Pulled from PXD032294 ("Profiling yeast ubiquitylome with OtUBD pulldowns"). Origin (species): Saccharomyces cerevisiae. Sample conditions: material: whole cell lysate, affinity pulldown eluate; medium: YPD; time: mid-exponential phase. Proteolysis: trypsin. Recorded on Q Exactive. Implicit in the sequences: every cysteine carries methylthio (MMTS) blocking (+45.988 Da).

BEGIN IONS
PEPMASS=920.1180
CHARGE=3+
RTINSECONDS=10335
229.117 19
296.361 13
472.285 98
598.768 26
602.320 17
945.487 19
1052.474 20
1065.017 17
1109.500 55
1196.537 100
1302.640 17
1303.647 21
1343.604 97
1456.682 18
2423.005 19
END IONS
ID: FPATNVTTILDEIFSGCDSTKPSLR
ID confidence: good
Modifications: only the fixed ones
Calculated monoisotopic mass: 2757.3354 Da
Mass error: -1.2 ppm
Bonds covered: 8 of 24
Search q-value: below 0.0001
Source protein: Proteasome component ECM29 (ECM29, P38737)
Residues: 942-966
Species: Saccharomyces cerevisiae
Residues the ladder does not order: F1-V6, T7-I9, L10-E12, C17-K21, P22-R25
Marked peaks: 472.285 (y(4)), 1052.474 (y(9)), 1109.500 (y(10)), 1196.537 (y(11)), 598.768 (y(11)++), 1343.604 (y(12)), 1456.682 (y(13)), 1065.017 (y(19)++), 945.487 (b(9)), 1302.640 (b(12)), 229.117 (internal LD), 1303.647 (b(12) M+1)